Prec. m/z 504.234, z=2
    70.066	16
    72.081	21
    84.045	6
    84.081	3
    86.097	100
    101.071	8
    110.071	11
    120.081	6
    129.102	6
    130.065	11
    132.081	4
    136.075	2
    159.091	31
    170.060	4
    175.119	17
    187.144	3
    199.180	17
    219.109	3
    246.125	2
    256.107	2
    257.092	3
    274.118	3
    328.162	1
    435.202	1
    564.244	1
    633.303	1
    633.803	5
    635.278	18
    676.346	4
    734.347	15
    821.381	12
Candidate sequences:
* WSVAEMER (confidence 0.99)
Intensity explained: 38%; Residues the ladder does not order: M6-E7
Interpreted peaks:
mz,ion
159.091,Imm-W
72.081,Imm-V
635.278,y5
175.119,y1
734.347,y6
821.381,y7
84.045,Imm-E-H2O
274.118,b2
256.107,b2-H2O
246.125,a2
564.244,y4
435.202,y3

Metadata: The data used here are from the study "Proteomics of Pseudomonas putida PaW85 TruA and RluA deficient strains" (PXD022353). Material from Pseudomonas putida KT2440 was analysed. Experimental condition: strain: PaW85 (KT2440 isogenic); material: whole cells; genotype: wild type; medium: M9 glucose + casamino acids; time: mid-log phase. Protease: trypsin. The peptides were measured on LTQ Orbitrap XL.